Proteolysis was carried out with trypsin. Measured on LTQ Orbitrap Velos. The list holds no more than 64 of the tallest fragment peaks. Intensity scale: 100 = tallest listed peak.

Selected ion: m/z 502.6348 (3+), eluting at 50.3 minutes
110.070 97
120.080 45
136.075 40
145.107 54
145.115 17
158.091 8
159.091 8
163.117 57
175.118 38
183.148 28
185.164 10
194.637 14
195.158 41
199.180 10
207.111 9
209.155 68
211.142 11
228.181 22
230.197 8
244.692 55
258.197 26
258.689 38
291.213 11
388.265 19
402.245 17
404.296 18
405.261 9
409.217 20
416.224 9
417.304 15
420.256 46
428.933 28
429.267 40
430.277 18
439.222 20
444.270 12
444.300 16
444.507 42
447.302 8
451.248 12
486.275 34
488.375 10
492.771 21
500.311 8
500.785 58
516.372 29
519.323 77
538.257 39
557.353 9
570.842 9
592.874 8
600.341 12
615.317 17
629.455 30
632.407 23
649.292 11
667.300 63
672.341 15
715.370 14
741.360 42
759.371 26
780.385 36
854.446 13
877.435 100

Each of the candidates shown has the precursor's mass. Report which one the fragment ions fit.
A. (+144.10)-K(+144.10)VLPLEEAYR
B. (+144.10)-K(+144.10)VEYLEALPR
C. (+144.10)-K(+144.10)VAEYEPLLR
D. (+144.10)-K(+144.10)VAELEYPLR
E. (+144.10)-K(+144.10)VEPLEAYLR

A; (+144.10)-K(+144.10)VLPLEEAYR. Tally of matched b and y ions: 12 for A, 5 for B, 5 for C, 5 for D and 5 for E.

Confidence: 0.99
Matched peaks:
ion	m/z
y1 +R	175.12
y3 +AY	409.22
y4 +E	538.26
y5 +E	667.30
y6 +L	780.39
y7 +P	877.44
y7(2+)	439.22
b1 +(+144.10)-K(+144.10)	417.30
b1(2+)	209.16
b2 +V	516.37
b2(2+)	258.69
b3 +L	629.46
y1-NH3	158.09
y5-H2O	649.29
a2	488.38
Imm-Y	136.08